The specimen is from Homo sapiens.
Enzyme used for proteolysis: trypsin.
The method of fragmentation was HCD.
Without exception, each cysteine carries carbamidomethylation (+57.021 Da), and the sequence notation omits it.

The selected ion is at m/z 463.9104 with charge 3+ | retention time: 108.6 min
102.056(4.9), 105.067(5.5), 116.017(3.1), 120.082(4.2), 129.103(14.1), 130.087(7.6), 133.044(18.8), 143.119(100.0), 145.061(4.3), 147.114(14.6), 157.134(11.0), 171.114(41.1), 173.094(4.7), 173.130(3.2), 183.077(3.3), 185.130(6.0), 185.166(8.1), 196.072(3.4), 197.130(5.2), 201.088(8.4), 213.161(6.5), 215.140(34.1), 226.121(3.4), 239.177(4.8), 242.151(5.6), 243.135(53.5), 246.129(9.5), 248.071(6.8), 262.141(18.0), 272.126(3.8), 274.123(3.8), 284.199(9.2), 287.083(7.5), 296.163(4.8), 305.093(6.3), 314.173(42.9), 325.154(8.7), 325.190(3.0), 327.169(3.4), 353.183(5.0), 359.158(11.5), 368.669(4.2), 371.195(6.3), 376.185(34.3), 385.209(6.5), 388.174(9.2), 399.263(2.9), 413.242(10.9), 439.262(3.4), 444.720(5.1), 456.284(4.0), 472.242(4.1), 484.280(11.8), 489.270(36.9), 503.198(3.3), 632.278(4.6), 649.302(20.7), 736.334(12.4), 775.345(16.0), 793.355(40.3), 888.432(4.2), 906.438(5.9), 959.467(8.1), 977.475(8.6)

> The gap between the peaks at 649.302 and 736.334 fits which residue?
A residue mass of 87.032, that of serine (S), matches the observed gap of 87.032.

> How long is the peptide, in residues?
13 amino acid residues.

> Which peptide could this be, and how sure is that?
AVLEALGSCLNN(+0.98)K (prob. 99%)

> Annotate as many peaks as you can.
102.06	immonium E
129.10	y_1-H2O
130.09	y_1-NH3
133.04	immonium C(cam)
143.12	a_2
145.06	internal GS
147.11	y_1
157.13	internal AL-CO
171.11	b_2
173.09	internal EA-CO
183.08	internal EA-H2O
185.13	internal AL
185.17	internal VL-CO
201.09	internal EA
213.16	internal VL
215.14	internal LE-CO
242.15	internal ALG
243.14	internal LE
246.13	internal CL-CO
248.07	internal SC
262.14	y_2
274.12	internal CL
284.20	b_3
287.08	internal GSC-H2O
296.16	internal LEA-H2O
305.09	internal GSC
314.17	internal LEA
325.15	y_5(2+)
359.16	y_3-NH3
368.67	y_6(2+)
371.20	internal EALG
376.19	y_3
388.17	y_7-H2O(2+)
413.24	b_4
444.72	y_8-H2O(2+)
456.28	a_5
472.24	y_4-NH3
484.28	b_5
489.27	y_4
503.20	internal CLNN(+0.98)
632.28	y_5-NH3
649.30	y_5
736.33	y_6
775.35	y_7-H2O
793.36	y_7
888.43	y_8-H2O
906.44	y_8
959.47	y_9-H2O
977.48	y_9

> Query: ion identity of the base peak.
What appears at m/z 143.119 is a_2, namely the first 2 residues (AV), charge 1+, minus CO.

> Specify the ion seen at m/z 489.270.
The ion at m/z 489.270 is y_4, corresponding to the last 4 residues (LNNK), charge 1+.

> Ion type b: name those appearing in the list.
b2, b3, b4 and b5.